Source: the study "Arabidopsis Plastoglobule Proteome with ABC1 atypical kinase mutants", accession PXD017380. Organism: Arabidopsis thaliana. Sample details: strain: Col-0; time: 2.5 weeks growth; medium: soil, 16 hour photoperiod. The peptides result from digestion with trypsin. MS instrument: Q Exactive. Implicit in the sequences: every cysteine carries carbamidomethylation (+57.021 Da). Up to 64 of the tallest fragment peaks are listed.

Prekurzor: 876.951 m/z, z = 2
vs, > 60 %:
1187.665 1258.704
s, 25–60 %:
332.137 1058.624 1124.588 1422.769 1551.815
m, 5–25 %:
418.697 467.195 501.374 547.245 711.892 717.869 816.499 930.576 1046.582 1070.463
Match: MAEYAEELWELLKK [0.90]
Mods: none
Molecular formula: C81H125N17O24S
Calculated monoisotopic mass: 1751.8804 Da
Intensity explained: 51%
Cleavages seen: 5 of 13
Neutral mass: 1751.887 Da
Order not shown by the fragments: M1-Y4, E7-L8, W9-E10, L11-K14
Annotated peaks: y10 (1258.704), y9 (1187.665), y8 (1058.624), y4 (501.374), y6 (816.499)